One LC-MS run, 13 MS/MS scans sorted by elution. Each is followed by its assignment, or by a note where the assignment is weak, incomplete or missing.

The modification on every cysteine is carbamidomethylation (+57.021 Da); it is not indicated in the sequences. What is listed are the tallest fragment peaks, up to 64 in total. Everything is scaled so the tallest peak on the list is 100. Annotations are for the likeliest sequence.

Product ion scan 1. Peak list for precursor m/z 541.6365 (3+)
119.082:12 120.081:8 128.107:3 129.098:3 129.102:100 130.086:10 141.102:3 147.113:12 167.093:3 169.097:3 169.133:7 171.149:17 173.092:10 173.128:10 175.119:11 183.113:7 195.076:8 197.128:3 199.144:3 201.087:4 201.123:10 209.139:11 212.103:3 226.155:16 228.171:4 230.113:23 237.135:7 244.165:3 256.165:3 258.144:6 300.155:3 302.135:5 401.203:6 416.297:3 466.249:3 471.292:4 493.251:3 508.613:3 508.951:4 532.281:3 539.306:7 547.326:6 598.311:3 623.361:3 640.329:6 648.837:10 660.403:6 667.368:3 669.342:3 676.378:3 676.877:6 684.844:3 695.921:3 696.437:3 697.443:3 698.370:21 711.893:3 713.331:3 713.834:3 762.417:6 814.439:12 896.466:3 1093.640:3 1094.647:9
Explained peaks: 129.102 -> y1-H2O | 130.086 -> y1-NH3 | 147.113 -> y1 | 173.128 -> a2 | 183.113 -> b2-H2O | 201.123 -> b2 | 228.171 -> y2-H2O | 244.165 -> a3 | 401.203 -> b4 | 471.292 -> y4-H2O | 508.613 -> y14^3+ | 508.951 -> y14^3+ iso1 | 667.368 -> y12-H2O^2+ | 676.378 -> y12^2+ | 711.893 -> y13^2+ | 762.417 -> y14^2+
Best match: VTAEVVQHGRGDKVK (0.90)
Modifications: none; Calculated mass: 1621.8900 Da; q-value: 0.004

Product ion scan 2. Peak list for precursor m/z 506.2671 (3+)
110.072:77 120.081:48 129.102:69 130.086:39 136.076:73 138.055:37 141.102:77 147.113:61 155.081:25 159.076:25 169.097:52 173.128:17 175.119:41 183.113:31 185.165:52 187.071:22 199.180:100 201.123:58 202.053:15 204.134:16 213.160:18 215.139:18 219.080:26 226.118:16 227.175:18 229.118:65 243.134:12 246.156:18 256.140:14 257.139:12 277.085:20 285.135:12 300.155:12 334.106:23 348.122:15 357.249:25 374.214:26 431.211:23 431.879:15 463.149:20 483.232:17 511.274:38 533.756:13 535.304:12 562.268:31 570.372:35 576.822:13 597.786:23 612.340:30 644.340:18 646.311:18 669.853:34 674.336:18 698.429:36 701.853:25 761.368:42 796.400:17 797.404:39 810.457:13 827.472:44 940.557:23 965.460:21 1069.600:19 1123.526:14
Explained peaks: none
Best match: unknown
A peptide near this m/z would explain some peaks: LIPAGTGFSYHQAR, 3+, precursor 506.60. Ions: 175.119 -> y1 | 227.175 -> b2 | 246.156 -> y2 | 374.214 -> y3 | 511.274 -> y4 | 674.336 -> y5 | 761.368 -> y6 | 965.460 -> y8 | 1123.526 -> y10

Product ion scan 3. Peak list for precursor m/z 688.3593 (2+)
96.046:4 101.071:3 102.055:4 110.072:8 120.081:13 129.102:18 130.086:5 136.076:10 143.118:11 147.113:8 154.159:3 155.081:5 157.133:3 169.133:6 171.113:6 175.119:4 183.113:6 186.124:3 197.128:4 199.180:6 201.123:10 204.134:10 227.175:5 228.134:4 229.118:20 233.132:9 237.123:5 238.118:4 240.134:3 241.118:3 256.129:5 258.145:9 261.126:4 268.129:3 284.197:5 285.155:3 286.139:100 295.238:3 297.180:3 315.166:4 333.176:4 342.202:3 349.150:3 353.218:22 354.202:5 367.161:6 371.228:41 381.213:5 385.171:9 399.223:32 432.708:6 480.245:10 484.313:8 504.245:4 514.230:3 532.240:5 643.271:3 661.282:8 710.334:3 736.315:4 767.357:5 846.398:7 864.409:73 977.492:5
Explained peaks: none
Best match: not identified

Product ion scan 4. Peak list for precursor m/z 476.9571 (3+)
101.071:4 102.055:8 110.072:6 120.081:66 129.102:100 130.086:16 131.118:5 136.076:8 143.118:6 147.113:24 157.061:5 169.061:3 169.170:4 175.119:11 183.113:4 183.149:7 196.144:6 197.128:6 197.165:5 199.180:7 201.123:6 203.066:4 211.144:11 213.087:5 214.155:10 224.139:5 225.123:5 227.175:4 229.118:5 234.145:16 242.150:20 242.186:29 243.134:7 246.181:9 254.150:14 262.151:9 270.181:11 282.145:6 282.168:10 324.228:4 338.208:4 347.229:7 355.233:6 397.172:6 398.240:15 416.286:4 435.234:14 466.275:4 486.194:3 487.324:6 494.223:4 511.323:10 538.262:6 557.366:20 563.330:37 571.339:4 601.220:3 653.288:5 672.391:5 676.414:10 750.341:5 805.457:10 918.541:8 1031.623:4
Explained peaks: 120.081 -> immonium F | 129.102 -> y1-H2O | 130.086 -> y1-NH3 | 143.118 -> a2 | 147.113 -> y1 | 398.240 -> b7^2+ | 511.323 -> b9^2+
Best match: VAGKPRWLLFNK (0.25); alternatively ILDRLDVQKTVK via the M+1 peak (0.10); alternatively something else (0.65)
Different peptides fit this precursor.

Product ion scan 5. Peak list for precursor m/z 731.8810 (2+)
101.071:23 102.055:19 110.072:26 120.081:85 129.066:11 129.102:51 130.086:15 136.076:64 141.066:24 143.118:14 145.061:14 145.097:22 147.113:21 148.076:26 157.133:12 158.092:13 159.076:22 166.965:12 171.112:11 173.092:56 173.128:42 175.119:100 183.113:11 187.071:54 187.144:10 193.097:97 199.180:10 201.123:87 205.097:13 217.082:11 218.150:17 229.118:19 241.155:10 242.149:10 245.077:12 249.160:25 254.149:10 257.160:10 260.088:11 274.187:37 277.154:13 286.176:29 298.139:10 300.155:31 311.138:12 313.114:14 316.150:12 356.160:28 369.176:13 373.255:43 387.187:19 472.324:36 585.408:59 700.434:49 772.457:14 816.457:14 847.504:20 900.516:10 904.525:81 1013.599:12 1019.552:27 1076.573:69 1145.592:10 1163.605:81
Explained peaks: none
Best match: none found

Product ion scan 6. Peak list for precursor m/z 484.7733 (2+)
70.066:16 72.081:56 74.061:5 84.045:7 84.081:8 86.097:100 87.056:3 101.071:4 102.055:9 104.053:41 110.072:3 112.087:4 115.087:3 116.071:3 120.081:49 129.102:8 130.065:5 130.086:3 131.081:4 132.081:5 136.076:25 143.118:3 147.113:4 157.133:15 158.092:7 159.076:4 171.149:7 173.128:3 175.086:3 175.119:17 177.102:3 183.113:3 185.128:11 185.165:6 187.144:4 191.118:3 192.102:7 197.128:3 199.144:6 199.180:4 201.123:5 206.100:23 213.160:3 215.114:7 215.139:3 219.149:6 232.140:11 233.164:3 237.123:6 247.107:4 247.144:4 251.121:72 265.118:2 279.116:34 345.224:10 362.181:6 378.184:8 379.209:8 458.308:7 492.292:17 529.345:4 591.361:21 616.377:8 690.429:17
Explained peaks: none
Best match: no confident match

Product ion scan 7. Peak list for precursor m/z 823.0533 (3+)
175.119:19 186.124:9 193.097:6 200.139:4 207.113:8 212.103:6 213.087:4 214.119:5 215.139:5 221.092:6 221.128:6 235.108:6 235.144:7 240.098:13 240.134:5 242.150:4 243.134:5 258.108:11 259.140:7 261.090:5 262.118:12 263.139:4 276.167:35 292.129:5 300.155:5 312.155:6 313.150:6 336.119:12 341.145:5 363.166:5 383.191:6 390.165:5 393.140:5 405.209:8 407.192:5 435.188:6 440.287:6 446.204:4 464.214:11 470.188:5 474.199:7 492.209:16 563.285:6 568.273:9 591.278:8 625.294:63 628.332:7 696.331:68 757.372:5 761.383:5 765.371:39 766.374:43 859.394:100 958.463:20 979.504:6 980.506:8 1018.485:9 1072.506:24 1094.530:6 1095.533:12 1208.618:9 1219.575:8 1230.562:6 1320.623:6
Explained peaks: none
Best match: unidentified

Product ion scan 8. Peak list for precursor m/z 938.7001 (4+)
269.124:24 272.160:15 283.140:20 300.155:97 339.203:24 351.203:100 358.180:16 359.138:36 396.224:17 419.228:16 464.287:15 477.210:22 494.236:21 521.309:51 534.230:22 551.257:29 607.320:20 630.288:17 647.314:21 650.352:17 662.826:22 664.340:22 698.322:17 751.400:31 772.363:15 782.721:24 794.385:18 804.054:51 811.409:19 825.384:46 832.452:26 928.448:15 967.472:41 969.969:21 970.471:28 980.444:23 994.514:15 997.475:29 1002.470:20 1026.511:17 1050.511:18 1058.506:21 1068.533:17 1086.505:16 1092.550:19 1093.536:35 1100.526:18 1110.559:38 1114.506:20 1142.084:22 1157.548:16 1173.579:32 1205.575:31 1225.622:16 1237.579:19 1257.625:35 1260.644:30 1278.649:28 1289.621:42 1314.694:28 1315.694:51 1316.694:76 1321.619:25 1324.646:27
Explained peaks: none
Best match: unknown

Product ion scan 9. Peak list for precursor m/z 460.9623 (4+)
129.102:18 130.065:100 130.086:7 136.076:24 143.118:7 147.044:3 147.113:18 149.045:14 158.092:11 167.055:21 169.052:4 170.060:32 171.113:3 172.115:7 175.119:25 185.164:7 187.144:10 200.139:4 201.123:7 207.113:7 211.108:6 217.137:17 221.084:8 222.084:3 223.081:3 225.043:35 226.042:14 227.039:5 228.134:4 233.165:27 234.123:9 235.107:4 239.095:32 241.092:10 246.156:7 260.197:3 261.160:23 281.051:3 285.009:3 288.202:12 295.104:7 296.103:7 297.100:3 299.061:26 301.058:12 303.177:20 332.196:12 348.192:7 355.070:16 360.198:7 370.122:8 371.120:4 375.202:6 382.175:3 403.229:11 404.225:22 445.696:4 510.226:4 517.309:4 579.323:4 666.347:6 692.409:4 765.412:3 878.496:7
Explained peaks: none
Best match: unidentified

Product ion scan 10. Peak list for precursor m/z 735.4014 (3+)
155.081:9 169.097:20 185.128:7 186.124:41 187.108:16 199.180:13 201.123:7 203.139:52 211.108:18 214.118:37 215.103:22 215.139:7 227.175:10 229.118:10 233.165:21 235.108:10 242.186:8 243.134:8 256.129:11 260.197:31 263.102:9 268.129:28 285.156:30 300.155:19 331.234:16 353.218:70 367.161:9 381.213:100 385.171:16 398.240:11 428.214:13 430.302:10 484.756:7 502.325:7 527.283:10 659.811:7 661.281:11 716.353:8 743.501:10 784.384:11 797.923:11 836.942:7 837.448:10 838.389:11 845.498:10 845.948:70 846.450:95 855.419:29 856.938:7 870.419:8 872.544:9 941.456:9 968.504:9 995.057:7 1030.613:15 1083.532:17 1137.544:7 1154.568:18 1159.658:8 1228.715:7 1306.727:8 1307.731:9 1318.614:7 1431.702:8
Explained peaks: none
Best match: none found
A peptide near this m/z would explain some peaks: VDFDGAQLKENLESLLVALK, 3+, precursor 734.74. Ions: 215.103 -> b2 | 260.197 -> y2 | 331.234 -> y3 | 430.302 -> y4 | 743.501 -> y7 | 872.544 -> y8 | 1228.715 -> y11

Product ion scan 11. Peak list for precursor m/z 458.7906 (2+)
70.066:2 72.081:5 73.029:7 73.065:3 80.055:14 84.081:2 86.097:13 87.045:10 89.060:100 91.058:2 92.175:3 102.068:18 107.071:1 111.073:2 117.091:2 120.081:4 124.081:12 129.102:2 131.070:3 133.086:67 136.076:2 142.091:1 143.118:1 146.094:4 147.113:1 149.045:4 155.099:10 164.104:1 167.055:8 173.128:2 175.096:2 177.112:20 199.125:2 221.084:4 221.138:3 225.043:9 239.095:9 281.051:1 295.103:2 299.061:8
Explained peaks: none
Best match: none found

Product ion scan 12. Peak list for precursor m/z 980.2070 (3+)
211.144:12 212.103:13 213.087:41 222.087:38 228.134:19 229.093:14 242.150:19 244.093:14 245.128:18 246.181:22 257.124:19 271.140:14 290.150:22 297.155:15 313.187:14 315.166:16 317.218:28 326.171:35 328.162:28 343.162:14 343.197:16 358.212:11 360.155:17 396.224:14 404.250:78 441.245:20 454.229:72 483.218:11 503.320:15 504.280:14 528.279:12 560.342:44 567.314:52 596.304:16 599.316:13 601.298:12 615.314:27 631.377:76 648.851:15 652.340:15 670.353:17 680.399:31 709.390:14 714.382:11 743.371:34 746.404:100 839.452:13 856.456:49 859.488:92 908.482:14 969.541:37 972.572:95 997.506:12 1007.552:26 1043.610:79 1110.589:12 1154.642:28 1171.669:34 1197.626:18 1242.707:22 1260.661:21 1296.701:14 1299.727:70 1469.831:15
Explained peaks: none
Best match: none found
A peptide near this m/z would explain some peaks: AAFPDLQIIGGNVATGLGAQALIDAGVSAVK, 3+, precursor 979.87. Ions: 246.181 -> y2 | 290.150 -> b3 | 317.218 -> y3 | 404.250 -> y4 | 503.320 -> y5 | 560.342 -> y6 | 615.314 -> b6 | 631.377 -> y7 | 743.371 -> b7 | 746.404 -> y8 | 856.456 -> b8 | 859.488 -> y9 | 969.541 -> b9 | 972.572 -> y10 | 1043.610 -> y11 | 1171.669 -> y12 | 1197.626 -> b12 | 1242.707 -> y13 | 1296.701 -> b13 | 1299.727 -> y14 | 1469.831 -> y16

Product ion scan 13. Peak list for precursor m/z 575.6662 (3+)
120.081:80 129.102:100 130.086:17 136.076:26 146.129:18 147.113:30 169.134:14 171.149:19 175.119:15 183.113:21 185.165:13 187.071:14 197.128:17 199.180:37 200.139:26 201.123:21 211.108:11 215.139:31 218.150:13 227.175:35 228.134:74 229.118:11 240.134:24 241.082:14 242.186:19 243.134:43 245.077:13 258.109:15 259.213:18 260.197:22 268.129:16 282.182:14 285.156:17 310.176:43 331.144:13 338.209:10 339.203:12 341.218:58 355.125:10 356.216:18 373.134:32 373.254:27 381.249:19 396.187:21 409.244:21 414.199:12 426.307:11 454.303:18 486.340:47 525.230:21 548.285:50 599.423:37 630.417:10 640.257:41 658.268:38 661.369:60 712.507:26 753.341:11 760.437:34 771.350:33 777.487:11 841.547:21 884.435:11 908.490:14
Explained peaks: none
Best match: no confident match

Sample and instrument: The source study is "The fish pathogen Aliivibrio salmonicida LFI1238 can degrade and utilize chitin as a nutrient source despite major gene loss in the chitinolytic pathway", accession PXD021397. The origin of the sample is Aliivibrio salmonicida LFI1238. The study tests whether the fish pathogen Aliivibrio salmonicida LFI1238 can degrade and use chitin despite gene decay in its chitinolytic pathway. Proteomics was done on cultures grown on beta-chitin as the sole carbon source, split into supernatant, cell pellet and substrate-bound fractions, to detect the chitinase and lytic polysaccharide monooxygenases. Sample details: strain: LFI1238; medium: minimal medium with 1% beta-chitin as sole carbon source; time: mid-exponential phase. Proteolysis was carried out with trypsin. The fragmentation method was HCD, and the measurements were made on Q Exactive.